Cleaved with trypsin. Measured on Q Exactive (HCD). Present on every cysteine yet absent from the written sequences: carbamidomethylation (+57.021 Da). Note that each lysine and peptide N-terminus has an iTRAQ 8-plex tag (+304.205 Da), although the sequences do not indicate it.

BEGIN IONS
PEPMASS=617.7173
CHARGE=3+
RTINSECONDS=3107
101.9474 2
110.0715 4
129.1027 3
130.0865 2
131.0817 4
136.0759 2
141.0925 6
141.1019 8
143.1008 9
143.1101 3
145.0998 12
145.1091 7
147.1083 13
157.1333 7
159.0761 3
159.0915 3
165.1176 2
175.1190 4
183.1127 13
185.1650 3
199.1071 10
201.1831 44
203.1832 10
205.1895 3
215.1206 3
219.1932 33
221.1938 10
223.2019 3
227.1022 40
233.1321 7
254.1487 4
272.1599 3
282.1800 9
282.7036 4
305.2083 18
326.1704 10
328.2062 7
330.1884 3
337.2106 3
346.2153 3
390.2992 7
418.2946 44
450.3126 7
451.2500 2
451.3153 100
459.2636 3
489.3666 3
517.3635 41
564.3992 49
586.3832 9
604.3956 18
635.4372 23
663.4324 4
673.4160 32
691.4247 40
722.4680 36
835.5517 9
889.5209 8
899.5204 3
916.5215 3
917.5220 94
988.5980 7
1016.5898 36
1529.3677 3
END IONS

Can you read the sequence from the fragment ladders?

The neutral mass of the precursor (m/z 617.7173, 3+) is 1850.130 Da.

Take water plus a proton (19.018) as the start and read the y series from the C-terminus:
y1 451.3153: +432.2975 = K(+304.21)
y2 564.3992: +113.0839 = L/I
y3 635.4372: +71.0380 = A
y4 722.4680: +87.0308 = S
y5 835.5517: +113.0837 = L/I
Going from the last y ion to the whole peptide (MH+): 1015.59 = a gap (residues unknown)

Series: b; read from: N-terminus; start: a proton (1.007):
b1 418.2946: +417.2873 = L/I with the terminal +304.21
b2 517.3635: +99.0689 = V
b3 604.3956: +87.0321 = S
b4 691.4247: +87.0291 = S
b6 917.5220: +226.0973 = perhaps E + P (order unknown)
b7 1016.5898: +99.0678 = V

So far the sequence reads LVSS(226.0973 Da)VLSALK, with masses in place of the unread parts. Read L as L or I.

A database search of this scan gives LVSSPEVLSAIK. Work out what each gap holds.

226.0973 Da is PE, whose residues add up to 226.095.
Peptide mass: 1850.134 Da (calculated).

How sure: 99%
Ion assignments:
451.3153  y1+
917.5220  b6+
564.3992  y2+
418.2946  b1+
517.3635  b2+
691.4247  b4+
227.1022  int(PE)
1016.5898  b7+
722.4680  y4+
673.4160  b4-H2O+
635.4372  y3+
604.3956  b3+
199.1071  int(PE-CO)
326.1704  int(PEV)
586.3832  b3-H2O+
835.5517  y5+
889.5209  a6+
988.5980  a7+
390.2992  a1+
131.0817  int(SA-CO)
663.4324  a4+
282.7036  y2++
254.1487  int(LSA-H2O)
489.3666  a2+
159.0761  int(SA)
272.1599  int(LSA)